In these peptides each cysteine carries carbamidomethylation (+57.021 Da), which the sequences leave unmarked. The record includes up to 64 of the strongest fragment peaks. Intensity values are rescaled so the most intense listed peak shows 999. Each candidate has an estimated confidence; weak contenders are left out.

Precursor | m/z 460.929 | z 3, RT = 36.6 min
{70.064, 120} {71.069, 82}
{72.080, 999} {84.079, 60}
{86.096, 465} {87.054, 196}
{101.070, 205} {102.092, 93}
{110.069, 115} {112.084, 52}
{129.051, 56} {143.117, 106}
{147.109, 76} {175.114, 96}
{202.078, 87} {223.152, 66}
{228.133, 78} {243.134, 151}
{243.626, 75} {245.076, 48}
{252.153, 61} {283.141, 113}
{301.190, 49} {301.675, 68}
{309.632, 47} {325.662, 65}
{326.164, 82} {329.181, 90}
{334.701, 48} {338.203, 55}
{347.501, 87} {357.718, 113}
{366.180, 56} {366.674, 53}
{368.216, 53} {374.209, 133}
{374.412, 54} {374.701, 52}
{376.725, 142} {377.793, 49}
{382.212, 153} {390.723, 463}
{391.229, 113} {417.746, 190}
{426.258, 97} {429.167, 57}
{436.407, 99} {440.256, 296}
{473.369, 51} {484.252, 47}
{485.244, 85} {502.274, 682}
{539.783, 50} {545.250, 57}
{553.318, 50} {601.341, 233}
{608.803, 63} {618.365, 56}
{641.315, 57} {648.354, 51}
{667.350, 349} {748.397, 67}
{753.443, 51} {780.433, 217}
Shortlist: {"DRLPANLVQAQR": "90%"}
Chemical formula: C58H101N21O18
Explained intensity: 60%
Cleavages seen: 5 of 11
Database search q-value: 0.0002
Observed mass: 1379.765 Da
Residues the ladder does not order: D1-A5, A10-R12
Peak assignments: 374.209 (y3), 502.274 (y4), 601.341 (y5), 357.718 (y6^2), 553.318 (b5), 667.350 (b6), 780.433 (b7), 390.723 (b7^2), 440.256 (b8^2), 485.244 (y4-17), 325.662 (b6-17^2), 382.212 (b7-17^2), 228.133 (int. NL), 283.141 (int. PAN), 70.064 (Imm-P), 72.080 (Imm-V), 86.096 (Imm-L/I), 87.054 (Imm-N), 101.070 (Imm-Q)

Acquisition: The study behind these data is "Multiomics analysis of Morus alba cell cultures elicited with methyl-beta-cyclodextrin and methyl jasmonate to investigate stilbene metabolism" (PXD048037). The sample was sourced from Morus alba. Sample conditions: material: suspension culture cells; extract: total protein, phenol extraction, tryptic digest. Protease used: trypsin. MS/MS on 6550 iFunnel Q-TOF LC/MS, fragmentation by CID.